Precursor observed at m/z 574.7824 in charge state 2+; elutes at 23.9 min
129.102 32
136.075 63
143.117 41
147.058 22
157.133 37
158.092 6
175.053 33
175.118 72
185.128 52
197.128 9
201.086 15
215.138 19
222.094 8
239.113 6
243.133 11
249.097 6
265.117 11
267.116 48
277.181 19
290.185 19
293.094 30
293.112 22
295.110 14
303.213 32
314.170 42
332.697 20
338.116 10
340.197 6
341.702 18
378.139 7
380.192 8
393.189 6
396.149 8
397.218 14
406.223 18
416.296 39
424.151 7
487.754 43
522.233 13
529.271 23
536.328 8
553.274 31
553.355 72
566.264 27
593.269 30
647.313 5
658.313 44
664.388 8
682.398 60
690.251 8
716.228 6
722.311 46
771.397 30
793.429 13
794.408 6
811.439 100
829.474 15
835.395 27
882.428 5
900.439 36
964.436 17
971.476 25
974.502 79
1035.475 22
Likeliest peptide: [+43.0058]-MYEEHLKR
Match confidence: very strong, 99%
Mods: carbamylation on the N-terminus
Formula: C49H77N15O15S
Precursor error: +5.1 ppm
Protein: Enhancer of rudimentary homolog (ERH, P84090)
Order taken from the database: none
What each peak is: 136.08 (imm Y) | 147.06 (a1) | 158.09 (y1-NH3) | 175.05 (b1) | 175.12 (y1) | 265.12 (int(YE-CO)) | 277.18 (y4++) | 293.11 (int(YE)) | 303.21 (y2) | 332.70 (y5-H2O++) | 338.12 (b2) | 341.70 (y5++) | 378.14 (int(EEH-H2O)) | 380.19 (int(EHL)) | 396.15 (int(EEH)) | 397.22 (y6-H2O++) | 406.22 (y6++) | 416.30 (y3) | 487.75 (y7++) | 536.33 (y4-NH3) | 553.36 (y4) | 566.26 (p-NH3++) | 664.39 (y5-H2O) | 682.40 (y5) | 793.43 (y6-H2O) | 794.41 (y6-NH3) | 811.44 (y6) | 974.50 (y7)

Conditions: The sample was sourced from Homo sapiens. For digestion, trypsin was used. MS2 fragmentation method: HCD.